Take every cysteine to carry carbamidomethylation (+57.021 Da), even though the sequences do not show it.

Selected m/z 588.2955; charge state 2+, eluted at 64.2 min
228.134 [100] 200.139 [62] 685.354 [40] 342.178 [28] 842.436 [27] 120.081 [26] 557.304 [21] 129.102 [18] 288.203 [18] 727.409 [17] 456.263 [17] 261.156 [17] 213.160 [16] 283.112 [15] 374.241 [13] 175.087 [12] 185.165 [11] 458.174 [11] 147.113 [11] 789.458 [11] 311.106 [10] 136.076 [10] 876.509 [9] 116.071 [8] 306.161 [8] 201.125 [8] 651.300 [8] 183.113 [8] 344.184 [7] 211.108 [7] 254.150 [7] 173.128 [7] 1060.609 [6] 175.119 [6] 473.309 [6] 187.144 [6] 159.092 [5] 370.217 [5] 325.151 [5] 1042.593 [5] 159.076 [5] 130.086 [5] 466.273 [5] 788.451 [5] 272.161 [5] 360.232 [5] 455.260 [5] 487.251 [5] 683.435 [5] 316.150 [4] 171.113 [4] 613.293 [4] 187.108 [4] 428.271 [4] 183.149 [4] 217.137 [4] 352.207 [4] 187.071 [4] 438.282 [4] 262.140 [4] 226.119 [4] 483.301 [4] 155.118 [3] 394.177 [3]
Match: FWDGLPGDIR
ID confidence: secure, 99%
Calculated mass: 1174.5771 Da
Mass error: -0.6 ppm
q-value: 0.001
Observed mass: 1174.576 Da
Annotated peaks:
- y8, 842.436
- immonium F, 120.081
- y5, 557.304
- y2, 288.203
- y7, 727.409
- a2, 306.161
- y1, 175.119
- immonium W, 159.092

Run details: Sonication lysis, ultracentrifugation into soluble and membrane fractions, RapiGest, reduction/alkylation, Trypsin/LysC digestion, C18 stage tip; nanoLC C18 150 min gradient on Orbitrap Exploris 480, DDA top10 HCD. The digestion used trypsin. Mass spectrometer used: Orbitrap Exploris 480.